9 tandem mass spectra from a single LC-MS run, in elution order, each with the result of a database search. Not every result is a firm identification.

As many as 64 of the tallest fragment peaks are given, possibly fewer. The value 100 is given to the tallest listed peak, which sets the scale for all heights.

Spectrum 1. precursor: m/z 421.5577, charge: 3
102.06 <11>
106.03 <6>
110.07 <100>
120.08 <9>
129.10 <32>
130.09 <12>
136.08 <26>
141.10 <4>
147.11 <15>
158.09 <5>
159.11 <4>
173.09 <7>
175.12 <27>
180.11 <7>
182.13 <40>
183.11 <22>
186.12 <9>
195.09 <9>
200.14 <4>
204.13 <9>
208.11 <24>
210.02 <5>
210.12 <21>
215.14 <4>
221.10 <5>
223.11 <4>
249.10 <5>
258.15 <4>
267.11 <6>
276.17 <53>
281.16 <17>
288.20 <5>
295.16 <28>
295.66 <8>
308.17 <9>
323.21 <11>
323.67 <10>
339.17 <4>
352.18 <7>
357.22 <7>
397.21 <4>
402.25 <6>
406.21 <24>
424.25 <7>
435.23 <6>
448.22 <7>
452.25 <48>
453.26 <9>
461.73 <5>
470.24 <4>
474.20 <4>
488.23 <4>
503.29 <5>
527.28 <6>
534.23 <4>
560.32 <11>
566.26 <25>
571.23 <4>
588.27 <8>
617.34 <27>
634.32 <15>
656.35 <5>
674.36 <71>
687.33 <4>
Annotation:
110.07 → imm. H
158.09 → y1-NH3
175.12 → y1
195.09 → HG internal
200.14 → a2
210.12 → b2-H2O
221.10 → E[-18.0106]H-CO internal
249.10 → E[-18.0106]H internal
288.20 → y2
295.16 → b5++
323.21 → b3-H2O
323.67 → b6++
352.18 → b7++
397.21 → y8-H2O++
402.25 → y3
406.21 → y8++
424.25 → a4
452.25 → b4
461.73 → y9++
488.23 → b10++
503.29 → y4
560.32 → y5
617.34 → y6
656.35 → y7-H2O
674.36 → y7
Top hit: QVLE[-18.0106]HGGGTNIR
Conf.: moderate

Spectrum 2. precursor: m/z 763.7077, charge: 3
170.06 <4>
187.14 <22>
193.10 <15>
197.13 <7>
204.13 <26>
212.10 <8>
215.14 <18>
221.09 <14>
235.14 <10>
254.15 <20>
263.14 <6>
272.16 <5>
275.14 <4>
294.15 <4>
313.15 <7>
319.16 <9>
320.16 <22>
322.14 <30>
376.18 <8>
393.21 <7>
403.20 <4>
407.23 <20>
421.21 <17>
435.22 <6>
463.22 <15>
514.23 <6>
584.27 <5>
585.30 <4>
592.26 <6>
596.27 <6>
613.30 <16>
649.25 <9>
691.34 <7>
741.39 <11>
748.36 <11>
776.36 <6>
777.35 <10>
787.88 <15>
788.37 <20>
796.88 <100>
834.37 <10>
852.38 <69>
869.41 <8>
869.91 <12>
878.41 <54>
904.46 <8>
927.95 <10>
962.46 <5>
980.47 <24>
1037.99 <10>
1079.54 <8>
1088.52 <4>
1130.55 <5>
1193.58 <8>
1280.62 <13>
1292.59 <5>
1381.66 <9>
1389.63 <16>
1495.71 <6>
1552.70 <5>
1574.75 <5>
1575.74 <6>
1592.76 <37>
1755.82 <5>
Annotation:
187.14 → a2
193.10 → GY-CO internal
197.13 → b2-H2O
204.13 → y2
212.10 → PN internal
215.14 → b2
221.09 → GY internal
235.14 → YV-CO internal
254.15 → b3-H2O
263.14 → YV internal
272.16 → b3
313.15 → PNT internal
319.16 → y3
320.16 → GYV internal
322.14 → TGY internal
376.18 → y4
407.23 → a4
421.21 → TGYV internal
435.22 → b4
463.22 → y5
514.23 → PNTSN internal
592.26 → y6
613.30 → PNTSNV internal
649.25 → PYESGN[+0.9840] internal
691.34 → y13++
748.36 → y14++
787.88 → y15-H2O++
788.37 → y15-NH3++
796.88 → y15++
834.37 → y8-H2O
852.38 → y8
869.41 → y16-H2O++
869.91 → y16-NH3++
878.41 → y16++
927.95 → y17++
962.46 → y9-H2O
980.47 → y9
1037.99 → y19++
1079.54 → y10
1088.52 → y20++
1193.58 → y11
1280.62 → y12
1381.66 → y13
1495.71 → y14
1574.75 → y15-H2O
1575.74 → y15-NH3
1592.76 → y15
1755.82 → y16
Top hit: ITGYVYPNTSNVKPYESGN[+0.9840]GK
Conf.: very high
Mods: deamidation on N19
Backbone bonds with an ion: 18 of 20

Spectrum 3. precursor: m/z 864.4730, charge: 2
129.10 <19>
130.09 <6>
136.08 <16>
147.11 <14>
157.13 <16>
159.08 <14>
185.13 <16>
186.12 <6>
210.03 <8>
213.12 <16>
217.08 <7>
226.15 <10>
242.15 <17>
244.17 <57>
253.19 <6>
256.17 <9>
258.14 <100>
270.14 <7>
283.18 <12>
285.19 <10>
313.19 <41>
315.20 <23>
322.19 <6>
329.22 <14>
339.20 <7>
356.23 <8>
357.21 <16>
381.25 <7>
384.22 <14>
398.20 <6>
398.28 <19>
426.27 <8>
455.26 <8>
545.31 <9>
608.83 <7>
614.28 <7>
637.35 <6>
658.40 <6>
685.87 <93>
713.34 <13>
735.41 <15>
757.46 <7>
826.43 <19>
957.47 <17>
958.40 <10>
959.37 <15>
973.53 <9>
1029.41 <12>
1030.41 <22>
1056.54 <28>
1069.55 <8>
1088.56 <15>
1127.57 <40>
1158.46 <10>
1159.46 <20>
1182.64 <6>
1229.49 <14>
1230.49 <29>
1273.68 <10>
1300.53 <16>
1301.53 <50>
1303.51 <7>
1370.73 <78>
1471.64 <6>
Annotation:
129.10 → y1-H2O
130.09 → y1-NH3
147.11 → y1
159.08 → b2
186.12 → GK internal
217.08 → DT internal
226.15 → y2-H2O
244.17 → y2
256.17 → GVV internal
258.14 → b3
283.18 → PGK internal
315.20 → y3
329.22 → a4
339.20 → b4-H2O
357.21 → b4
398.20 → PGKD internal
545.31 → y5
608.83 → y11++
614.28 → PGKDTD internal
637.35 → y12++
658.40 → y6
685.87 → y13++
735.41 → y14++
757.46 → y7
973.53 → y9
1069.55 → b11
1088.56 → y10
1182.64 → b12
1273.68 → y12
1370.73 → y13
Top hit: TGVVPGKDTDVIMVAPK via the M+1 peak
Conf.: very high
Mods: none
Backbone bonds with an ion: 13 of 16

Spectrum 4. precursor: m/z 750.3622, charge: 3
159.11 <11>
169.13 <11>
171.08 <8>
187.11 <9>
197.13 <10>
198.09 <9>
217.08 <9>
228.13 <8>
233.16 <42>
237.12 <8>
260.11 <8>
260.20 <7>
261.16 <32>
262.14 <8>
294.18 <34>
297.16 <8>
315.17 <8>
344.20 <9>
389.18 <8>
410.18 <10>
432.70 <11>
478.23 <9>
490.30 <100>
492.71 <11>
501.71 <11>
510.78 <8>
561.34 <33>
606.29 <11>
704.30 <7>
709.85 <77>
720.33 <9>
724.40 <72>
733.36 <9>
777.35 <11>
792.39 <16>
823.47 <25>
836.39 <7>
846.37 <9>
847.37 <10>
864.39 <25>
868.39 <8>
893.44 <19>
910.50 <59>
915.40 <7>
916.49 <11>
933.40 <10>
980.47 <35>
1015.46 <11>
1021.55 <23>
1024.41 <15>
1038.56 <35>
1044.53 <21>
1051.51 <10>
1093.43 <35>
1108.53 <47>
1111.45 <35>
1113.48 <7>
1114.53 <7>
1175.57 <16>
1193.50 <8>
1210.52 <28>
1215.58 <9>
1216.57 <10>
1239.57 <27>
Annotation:
159.11 → SV-CO internal
187.11 → SV internal
197.13 → y3++
228.13 → VQ internal
294.18 → y2
297.16 → b3-H2O
315.17 → b3
344.20 → PVF internal
389.18 → b7++
432.70 → b8++
478.23 → b4
490.30 → y4
510.78 → y9-H2O++
561.34 → y5
606.29 → b5
704.30 → b13-H2O++
720.33 → b6
724.40 → y6
777.35 → b7
823.47 → y7
836.39 → a8
846.37 → b8-H2O
847.37 → b8-H2O iso1
864.39 → b8
910.50 → y8
1021.55 → y9-NH3
1024.41 → b9
1038.56 → y9
1093.43 → b10-H2O
1111.45 → b10
1210.52 → b11
Top hit: KGEYQNGSC[+57.0215]SVQSVYAPVFK via the M+1 peak
Conf.: very high
Mods: carbamidomethylation on C9
Backbone bonds with an ion: 16 of 19

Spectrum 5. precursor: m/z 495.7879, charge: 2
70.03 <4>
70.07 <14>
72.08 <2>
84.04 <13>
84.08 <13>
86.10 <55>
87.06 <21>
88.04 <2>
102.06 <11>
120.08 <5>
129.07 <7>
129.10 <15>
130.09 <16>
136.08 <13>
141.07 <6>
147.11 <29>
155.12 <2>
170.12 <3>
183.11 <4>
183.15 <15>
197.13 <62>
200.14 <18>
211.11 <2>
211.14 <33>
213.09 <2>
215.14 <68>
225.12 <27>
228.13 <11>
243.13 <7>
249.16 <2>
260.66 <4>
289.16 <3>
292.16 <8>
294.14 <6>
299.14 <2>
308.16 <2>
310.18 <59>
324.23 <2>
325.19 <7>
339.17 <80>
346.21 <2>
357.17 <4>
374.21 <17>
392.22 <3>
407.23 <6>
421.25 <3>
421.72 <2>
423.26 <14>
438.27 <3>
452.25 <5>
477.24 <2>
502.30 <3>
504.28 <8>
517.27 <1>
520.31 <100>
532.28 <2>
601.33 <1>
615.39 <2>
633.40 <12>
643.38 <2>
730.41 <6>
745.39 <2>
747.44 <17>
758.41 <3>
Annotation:
70.07 → imm. P
84.04 → imm. E-H2O
84.08 → imm. K-NH3
86.10 → imm. L/I
87.06 → imm. N
102.06 → a1
129.10 → y1-H2O
130.09 → y1-NH3
136.08 → imm. Y
147.11 → y1
183.15 → LP-CO internal
200.14 → LN-CO internal
211.14 → LP internal
215.14 → a2
225.12 → b2-H2O
228.13 → LN internal
243.13 → b2
260.66 → y4++
292.16 → y2-H2O
310.18 → y2
324.23 → LPL internal
325.19 → NLP internal
339.17 → b3-H2O
374.21 → PLY internal
423.26 → y3
438.27 → LNLP internal
452.25 → b4-H2O
502.30 → y4-H2O
520.31 → y4
633.40 → y5
730.41 → y6-NH3
747.44 → y6
Top hit: ELNLPLYK via the M+1 peak
Conf.: very high
Mods: none
Backbone bonds with an ion: 6 of 7

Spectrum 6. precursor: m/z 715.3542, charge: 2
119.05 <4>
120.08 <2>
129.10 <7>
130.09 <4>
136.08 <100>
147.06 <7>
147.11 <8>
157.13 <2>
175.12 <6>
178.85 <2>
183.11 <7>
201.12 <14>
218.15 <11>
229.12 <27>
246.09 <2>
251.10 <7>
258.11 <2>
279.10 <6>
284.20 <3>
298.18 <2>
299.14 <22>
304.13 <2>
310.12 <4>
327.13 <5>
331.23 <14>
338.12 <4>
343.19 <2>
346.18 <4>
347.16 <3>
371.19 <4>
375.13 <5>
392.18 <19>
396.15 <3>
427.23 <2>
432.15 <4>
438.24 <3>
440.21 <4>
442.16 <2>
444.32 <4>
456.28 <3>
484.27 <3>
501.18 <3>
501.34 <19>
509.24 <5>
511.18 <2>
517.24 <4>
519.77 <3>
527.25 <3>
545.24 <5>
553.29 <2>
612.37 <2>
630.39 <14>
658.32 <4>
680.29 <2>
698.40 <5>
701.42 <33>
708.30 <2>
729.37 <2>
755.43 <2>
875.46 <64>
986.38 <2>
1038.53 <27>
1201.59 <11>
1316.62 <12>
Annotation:
129.10 → y1-H2O
130.09 → y1-NH3
136.08 → imm. Y
147.11 → y1
201.12 → a2
218.15 → y2
229.12 → b2
246.09 → C[+71.0371]A internal
251.10 → DY-CO internal
258.11 → AEG internal
279.10 → DY internal
284.20 → GLL internal
299.14 → YY-CO internal
310.12 → YC[+71.0371]-CO internal
327.13 → YY internal
331.23 → y3
338.12 → YC[+71.0371] internal
371.19 → AEGL internal
375.13 → C[+71.0371]AE internal
392.18 → b3
432.15 → C[+71.0371]AEG internal
438.24 → y8++
442.16 → DYY internal
444.32 → y4
501.18 → YYC[+71.0371] internal
501.34 → y5
519.77 → y9++
612.37 → y6-H2O
630.39 → y6
701.42 → y7
875.46 → y8
986.38 → b8
1038.53 → y9
1201.59 → y10
1316.62 → y11
Top hit: IDYYC[+71.0371]AEGLLAK
Conf.: high
Mods: propionamide on C5
Backbone bonds with an ion: 11 of 11

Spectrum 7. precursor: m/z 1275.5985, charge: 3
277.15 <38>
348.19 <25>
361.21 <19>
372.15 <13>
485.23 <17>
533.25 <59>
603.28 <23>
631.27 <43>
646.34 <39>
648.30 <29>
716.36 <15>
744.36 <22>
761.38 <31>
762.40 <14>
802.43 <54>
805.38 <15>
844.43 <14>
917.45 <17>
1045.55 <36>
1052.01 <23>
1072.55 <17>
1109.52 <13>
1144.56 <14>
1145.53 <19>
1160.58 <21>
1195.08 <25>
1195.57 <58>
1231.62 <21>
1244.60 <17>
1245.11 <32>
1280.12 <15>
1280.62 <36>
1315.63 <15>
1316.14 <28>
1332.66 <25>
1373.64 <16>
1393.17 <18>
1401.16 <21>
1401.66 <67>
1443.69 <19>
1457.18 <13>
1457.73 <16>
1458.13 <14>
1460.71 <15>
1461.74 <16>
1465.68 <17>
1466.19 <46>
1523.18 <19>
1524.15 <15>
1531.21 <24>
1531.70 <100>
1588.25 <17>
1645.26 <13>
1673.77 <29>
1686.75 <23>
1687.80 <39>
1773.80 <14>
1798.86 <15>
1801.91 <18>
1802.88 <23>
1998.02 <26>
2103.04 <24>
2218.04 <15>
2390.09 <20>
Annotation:
277.15 → b2
348.19 → b3
361.21 → y3
372.15 → AEGN internal
533.25 → y5
631.27 → b6-NH3
646.34 → y6
648.30 → b6
744.36 → b7-NH3
761.38 → b7
802.43 → y8
844.43 → y17++
917.45 → y9
1045.55 → y10
1052.01 → y20++
1109.52 → y21++
1160.58 → y11
1195.57 → y23++
1231.62 → y12
1245.11 → y24++
1280.62 → y25++
1315.63 → y13-NH3
1316.14 → y26++
1332.66 → y13
1393.17 → y28-NH3++
1401.66 → y28++
1443.69 → y14-NH3
1457.18 → y29-H2O++
1460.71 → y14
1466.19 → y29++
1523.18 → y30-NH3++
1531.70 → y30++
1588.25 → y31++
1645.26 → y32++
1673.77 → y33++
1773.80 → y35++
1802.88 → y18
2218.04 → y21
2390.09 → y23
Top hit: IYAEGNIMEGNAAVTADNWN[+0.9840]GGIQTADKDGVIGDDVK via the M+2 peak
Conf.: high
Mods: deamidation on N20
Backbone bonds with an ion: 26 of 36

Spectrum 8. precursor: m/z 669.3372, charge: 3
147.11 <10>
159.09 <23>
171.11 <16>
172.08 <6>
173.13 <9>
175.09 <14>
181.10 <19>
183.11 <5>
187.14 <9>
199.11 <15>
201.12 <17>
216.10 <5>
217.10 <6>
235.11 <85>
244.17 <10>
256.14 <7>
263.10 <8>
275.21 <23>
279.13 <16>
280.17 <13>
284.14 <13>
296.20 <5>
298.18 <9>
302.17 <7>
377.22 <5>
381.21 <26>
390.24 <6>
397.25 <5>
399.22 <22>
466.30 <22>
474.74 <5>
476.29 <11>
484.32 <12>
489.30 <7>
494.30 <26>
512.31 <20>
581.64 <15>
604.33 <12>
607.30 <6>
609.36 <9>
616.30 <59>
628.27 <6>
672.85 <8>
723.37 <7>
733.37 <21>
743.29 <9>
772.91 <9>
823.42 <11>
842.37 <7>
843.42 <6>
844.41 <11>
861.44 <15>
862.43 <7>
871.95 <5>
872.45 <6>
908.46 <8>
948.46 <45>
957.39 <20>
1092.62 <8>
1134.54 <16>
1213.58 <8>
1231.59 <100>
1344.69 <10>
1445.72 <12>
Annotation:
147.11 → y1
159.09 → imm. W
171.11 → PT-CO internal
173.13 → TV-CO internal
181.10 → PT-H2O internal
183.11 → TV-H2O internal
199.11 → PT internal
201.12 → TV internal
216.10 → SQ internal
235.11 → a2
256.14 → PW-CO internal
263.10 → b2
275.21 → y2
280.17 → PTV-H2O internal
284.14 → PW internal
298.18 → PTV internal
302.17 → TVT internal
390.24 → y3
399.22 → PTVT internal
474.74 → y8++
489.30 → y4
512.31 → PTVTL internal
581.64 → y15+++
604.33 → y5
607.30 → y10-H2O++
609.36 → PTVTLP internal
616.30 → y10++
628.27 → PWSQE internal
672.85 → y11++
723.37 → y12++
733.37 → y6
772.91 → y13++
823.42 → y14++
843.42 → y7-H2O
844.41 → y7-NH3
861.44 → y7
871.95 → y15++
872.45 → y15++ iso1
948.46 → y8
1134.54 → y9
1213.58 → y10-H2O
1231.59 → y10
1344.69 → y11
1445.72 → y12
Top hit: DFPTVTLPWSQEDVDKK via the M+1 peak
Conf.: very high
Mods: none
Backbone bonds with an ion: 15 of 16

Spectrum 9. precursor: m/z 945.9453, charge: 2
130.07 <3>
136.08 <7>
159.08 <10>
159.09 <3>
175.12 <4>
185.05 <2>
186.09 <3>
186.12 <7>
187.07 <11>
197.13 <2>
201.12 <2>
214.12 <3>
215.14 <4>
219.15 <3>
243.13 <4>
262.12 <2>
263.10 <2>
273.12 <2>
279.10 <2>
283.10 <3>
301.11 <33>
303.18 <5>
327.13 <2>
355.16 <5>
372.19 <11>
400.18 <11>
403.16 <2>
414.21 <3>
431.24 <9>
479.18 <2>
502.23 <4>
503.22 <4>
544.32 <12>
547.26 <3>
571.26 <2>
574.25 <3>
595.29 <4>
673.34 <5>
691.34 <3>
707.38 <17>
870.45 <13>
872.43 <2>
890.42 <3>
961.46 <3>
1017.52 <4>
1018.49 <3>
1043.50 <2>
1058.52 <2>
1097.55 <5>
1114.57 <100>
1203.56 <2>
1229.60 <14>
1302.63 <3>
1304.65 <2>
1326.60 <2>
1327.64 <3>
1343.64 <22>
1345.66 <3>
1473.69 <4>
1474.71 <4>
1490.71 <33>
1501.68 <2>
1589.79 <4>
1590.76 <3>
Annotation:
136.08 → imm. Y
159.08 → a2
175.12 → y1
186.09 → AN internal
186.12 → NV-CO internal
187.07 → b2
214.12 → NV internal
262.12 → FN internal
273.12 → a3
283.10 → b3-H2O
301.11 → b3
303.18 → y2
327.13 → NDP internal
372.19 → a4
400.18 → b4
414.21 → y3-NH3
431.24 → y3
544.32 → y4
547.26 → b5
571.26 → PFYY internal
707.38 → y5
870.45 → y6
1017.52 → y7
1097.55 → y8-NH3
1114.57 → y8
1229.60 → y9
1326.60 → y10-NH3
1343.64 → y10
1473.69 → y11-NH3
1474.71 → y11-NH3 iso1
1490.71 → y11
1589.79 → y12
Top hit: DANVFNDPFYYLQQR via the M+1 peak
Conf.: very high
Mods: none
Backbone bonds with an ion: 13 of 14

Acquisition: Source organism: Segatella baroniae B14. Sample conditions: strain: B14; material: cells; medium: M2-B. Digestion: trypsin. Fragment spectra were generated by HCD and measured on Q Exactive HF.